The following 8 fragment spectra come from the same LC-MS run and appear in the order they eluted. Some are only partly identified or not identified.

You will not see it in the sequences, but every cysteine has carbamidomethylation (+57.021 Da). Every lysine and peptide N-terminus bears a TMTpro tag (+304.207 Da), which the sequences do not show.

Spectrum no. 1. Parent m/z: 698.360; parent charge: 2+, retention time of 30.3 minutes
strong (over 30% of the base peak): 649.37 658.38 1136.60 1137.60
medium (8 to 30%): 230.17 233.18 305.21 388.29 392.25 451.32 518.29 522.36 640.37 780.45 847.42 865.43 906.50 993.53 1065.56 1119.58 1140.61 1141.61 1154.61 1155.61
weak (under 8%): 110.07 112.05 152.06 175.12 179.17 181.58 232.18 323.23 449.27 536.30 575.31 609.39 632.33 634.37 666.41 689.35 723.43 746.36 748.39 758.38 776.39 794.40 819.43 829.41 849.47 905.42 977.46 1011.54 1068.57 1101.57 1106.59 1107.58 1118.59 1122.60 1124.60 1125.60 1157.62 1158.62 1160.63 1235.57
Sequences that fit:
1. SGS(ph)GGGSAK, probability 99%
Assigned peaks: cleaved tag = 305.21 | b1 = 392.25 | b2 = 449.27 | y1 = 451.32 | b3-H3PO4 = 518.29 | y2 = 522.36 | b4-H3PO4 = 575.31 | y3 = 609.39 | b5-H3PO4 = 632.33 | parent-H3PO4++ = 649.37 | y4 = 666.41 | parent-H2O++ = 689.35 | y5 = 723.43 | b7-H3PO4 = 776.39 | y6 = 780.45 | b8-H3PO4 = 847.42 | y7-H3PO4 = 849.47 | y8-H3PO4 = 906.50

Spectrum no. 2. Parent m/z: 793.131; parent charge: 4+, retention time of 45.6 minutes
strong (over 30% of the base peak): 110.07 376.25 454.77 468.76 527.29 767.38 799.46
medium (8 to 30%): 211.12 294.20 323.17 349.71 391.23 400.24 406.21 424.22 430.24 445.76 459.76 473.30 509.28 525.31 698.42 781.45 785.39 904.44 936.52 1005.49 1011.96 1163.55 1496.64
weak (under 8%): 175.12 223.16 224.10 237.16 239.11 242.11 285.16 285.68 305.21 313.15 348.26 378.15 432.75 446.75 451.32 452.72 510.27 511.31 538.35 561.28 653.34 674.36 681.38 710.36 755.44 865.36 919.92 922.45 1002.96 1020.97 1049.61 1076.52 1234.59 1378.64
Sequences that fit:
1. APPQTHLPSGASSGTGSASATHGGGS(ph)PPGTR, probability 99%
Assigned peaks: immonium H = 110.07 | y1 = 175.12 | int(TH-CO) = 211.12 | int(PSG-H2O) = 224.10 | int(TH) = 239.11 | int(PSG) = 242.11 | cleaved tag = 305.21 | int(PSGA) = 313.15 | int(PPQ) = 323.17 | a1 = 348.26 | b1 = 376.25 | int(PPQT) = 424.22 | y4 = 430.24 | y10-H3PO4++ = 452.72 | b6-H2O++ = 459.76 | b6++ = 468.76 | b2 = 473.30 | y5-H2O = 509.28 | y5-NH3 = 510.27 | b7++ = 525.31 | y5 = 527.29 | int(PPQTH) = 561.28 | y7-H3PO4 = 653.34 | int(PPQTHL) = 674.36 | b11++ = 681.38 | b4 = 698.42 | y8-H3PO4 = 710.36 | y9-H3PO4 = 767.38 | b5-H2O = 781.45 | b5 = 799.46 | y9 = 865.36 | y10-H3PO4 = 904.44 | y22-H3PO4++ = 919.92 | b6 = 936.52 | y11-H3PO4 = 1005.49 | y24-H3PO4++ = 1011.96 | b7 = 1049.61 | y12-H3PO4 = 1076.52 | y13-H3PO4 = 1163.55 | y14-H3PO4 = 1234.59 | y16-H3PO4 = 1378.64

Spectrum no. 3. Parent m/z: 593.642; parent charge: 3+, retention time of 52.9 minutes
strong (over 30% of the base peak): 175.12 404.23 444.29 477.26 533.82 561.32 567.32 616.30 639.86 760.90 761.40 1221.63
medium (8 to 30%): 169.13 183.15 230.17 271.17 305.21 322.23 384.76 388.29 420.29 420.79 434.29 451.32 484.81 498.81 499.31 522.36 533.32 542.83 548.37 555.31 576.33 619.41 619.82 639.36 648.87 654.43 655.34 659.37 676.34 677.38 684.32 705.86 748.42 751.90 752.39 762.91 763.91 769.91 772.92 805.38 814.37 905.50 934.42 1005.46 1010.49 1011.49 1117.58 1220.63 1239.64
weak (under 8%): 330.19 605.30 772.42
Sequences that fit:
1. RPLPVES(ph)PDTQR, probability 99%
Assigned peaks: y1 = 175.12 | b2-NH3++ = 271.17 | cleaved tag = 305.21 | b4++ = 384.76 | y3 = 404.23 | b5++ = 434.29 | b6++ = 498.81 | b7-H3PO4++ = 533.32 | y5 = 616.30 | b9-H3PO4++ = 639.36 | b3-NH3 = 654.43 | y7-H3PO4 = 814.37 | y9-H3PO4 = 1010.49 | y11-H3PO4 = 1220.63

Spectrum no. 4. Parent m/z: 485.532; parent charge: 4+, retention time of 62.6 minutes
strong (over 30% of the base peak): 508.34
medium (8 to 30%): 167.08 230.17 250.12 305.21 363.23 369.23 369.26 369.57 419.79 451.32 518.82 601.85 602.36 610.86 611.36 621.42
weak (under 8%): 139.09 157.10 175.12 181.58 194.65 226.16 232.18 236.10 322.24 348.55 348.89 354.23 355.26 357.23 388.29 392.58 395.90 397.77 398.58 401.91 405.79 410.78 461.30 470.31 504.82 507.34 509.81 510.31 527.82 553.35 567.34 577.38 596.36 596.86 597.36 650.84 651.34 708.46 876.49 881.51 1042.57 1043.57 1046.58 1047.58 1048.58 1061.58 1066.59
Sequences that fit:
1. KTES(ph)PSLGK, probability 60%
2. KT(ph)ESPSLGK, probability 35%
The site of the modification is ambiguous.
Assigned peaks (first sequence): y1++ = 226.16 | cleaved tag = 305.21 | b1++ = 369.26 | b2-H2O++ = 410.78 | b2++ = 419.79 | y1 = 451.32 | y2 = 508.34 | b4-H3PO4++ = 518.82 | b5-H3PO4++ = 567.34 | b6-H3PO4++ = 610.86 | y3 = 621.42 | b6-H2O++ = 650.84 | y4 = 708.46

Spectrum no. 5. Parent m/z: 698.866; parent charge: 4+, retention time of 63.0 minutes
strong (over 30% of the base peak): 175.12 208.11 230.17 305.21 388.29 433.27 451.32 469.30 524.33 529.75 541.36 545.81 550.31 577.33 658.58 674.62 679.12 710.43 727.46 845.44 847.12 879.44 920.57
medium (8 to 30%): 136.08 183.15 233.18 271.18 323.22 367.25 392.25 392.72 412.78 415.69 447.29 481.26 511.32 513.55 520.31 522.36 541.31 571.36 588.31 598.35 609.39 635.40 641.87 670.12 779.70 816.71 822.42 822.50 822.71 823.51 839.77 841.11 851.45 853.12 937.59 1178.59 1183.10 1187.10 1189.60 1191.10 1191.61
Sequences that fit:
1. SKS(ph)QSSSNCSNPISVPLRR, probability 90%
Assigned peaks: y1 = 175.12 | y4++ = 271.18 | cleaved tag = 305.21 | int(PLR) = 367.25 | b1 = 392.25 | b2++ = 412.78 | b3-H3PO4++ = 447.29 | y8++ = 469.30 | b4-H3PO4++ = 511.32 | y4-NH3 = 524.33 | y4 = 541.36 | b6-H3PO4++ = 598.35 | b7-H3PO4++ = 641.87 | y6-NH3 = 710.43 | y6 = 727.46 | b10-H3PO4++ = 822.42 | y7-NH3 = 823.51 | b11-H3PO4++ = 879.44 | y8-NH3 = 920.57 | y8 = 937.59 | b5-NH3 = 1189.60

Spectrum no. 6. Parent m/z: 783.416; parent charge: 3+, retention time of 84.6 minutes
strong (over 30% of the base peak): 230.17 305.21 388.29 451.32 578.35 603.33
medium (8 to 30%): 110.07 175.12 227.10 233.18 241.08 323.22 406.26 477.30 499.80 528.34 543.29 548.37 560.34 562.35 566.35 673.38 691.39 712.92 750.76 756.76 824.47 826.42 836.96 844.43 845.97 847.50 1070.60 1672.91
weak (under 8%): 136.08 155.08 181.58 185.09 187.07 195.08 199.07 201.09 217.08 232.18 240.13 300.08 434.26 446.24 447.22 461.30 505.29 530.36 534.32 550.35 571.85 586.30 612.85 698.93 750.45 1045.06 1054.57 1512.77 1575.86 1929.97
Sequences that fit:
1. TATPPGYKPGS(ph)PPSFR, probability 90%
Assigned peaks: immonium Y = 136.08 | y1 = 175.12 | cleaved tag = 305.21 | b1 = 406.26 | b2 = 477.30 | a3 = 550.35 | b3-H2O = 560.34 | b3 = 578.35 | y5-NH3 = 586.30 | y5 = 603.33 | b8++ = 712.92 | int(PGYK) = 750.45 | parent-H3PO4+++ = 750.76 | b11-H3PO4++ = 824.47 | y8-H3PO4 = 826.42 | y13-H3PO4++ = 836.96 | int(PPGYK) = 847.50 | y12-H3PO4 = 1575.86 | y13-H3PO4 = 1672.91

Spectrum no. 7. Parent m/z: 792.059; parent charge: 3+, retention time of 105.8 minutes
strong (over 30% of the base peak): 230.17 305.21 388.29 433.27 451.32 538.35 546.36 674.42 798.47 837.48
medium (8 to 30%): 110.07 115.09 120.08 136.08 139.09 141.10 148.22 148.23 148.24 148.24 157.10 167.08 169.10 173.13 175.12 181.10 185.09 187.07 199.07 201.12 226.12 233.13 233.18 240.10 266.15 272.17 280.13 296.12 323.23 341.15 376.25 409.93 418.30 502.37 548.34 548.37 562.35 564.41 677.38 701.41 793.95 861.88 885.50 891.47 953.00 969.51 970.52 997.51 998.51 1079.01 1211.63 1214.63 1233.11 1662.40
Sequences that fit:
1. QLQYCPS(ph)VESPYSK, probability 80%
2. QLQYCPSVES(ph)PYSK, probability 15%
The site of the modification is ambiguous.
Assigned peaks (first sequence): immonium Y = 136.08 | cleaved tag = 305.21 | b1 = 433.27 | y1 = 451.32 | y2 = 538.35 | b2 = 546.36 | b3 = 674.42 | y3 = 701.41 | y4 = 798.47 | b4 = 837.48 | y5 = 885.50 | a5 = 969.51 | a5 M+1 = 970.52 | b5 = 997.51 | b5 M+1 = 998.51

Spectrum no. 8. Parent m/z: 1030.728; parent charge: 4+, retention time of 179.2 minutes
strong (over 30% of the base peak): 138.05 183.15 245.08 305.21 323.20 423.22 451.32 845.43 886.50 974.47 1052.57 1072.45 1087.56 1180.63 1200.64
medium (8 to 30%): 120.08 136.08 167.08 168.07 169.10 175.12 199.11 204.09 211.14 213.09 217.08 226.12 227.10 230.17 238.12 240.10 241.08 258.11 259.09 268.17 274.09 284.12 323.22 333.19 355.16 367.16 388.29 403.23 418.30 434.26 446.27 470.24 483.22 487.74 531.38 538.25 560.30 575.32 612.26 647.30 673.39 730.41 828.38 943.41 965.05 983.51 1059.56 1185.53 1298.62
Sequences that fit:
1. EGS(ph)LGDELLPLGYSEPEQQEGASAGAPS(ph)PTLELASR, probability 90%
Assigned peaks: immonium Y = 136.08 | int(AP) = 169.10 | y1 = 175.12 | int(LP-CO) = 183.15 | int(PT) = 199.11 | int(LP) = 211.14 | int(SE) = 217.08 | int(GAP) = 226.12 | int(EP) = 227.10 | int(EQ-H2O) = 240.10 | int(DE) = 245.08 | int(EQ) = 258.11 | int(PLG) = 268.17 | cleaved tag = 305.21 | y3 = 333.19 | int(PEQ) = 355.16 | b1 = 434.26 | y4 = 446.27 | int(PEQQ) = 483.22 | b3-H3PO4 = 560.30 | y5 = 575.32 | int(PEQQE) = 612.26 | int(PLGYSE) = 647.30 | b4-H3PO4 = 673.39 | b5-H3PO4 = 730.41 | b5 = 828.38 | b6-H3PO4 = 845.43 | y8 = 886.50 | b6 = 943.41 | b7-H3PO4 = 974.47 | y10-H3PO4 = 1052.57 | b7 = 1072.45 | b8-H3PO4 = 1087.56 | y12-H3PO4 = 1180.63 | b8 = 1185.53 | b9-H3PO4 = 1200.64 | b9 = 1298.62

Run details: The biological material was derived from Homo sapiens. Experimental condition: material: cortical organoids. Cleavage enzyme: trypsin. Fragmentation by HCD; spectra measured on Orbitrap Fusion Lumos.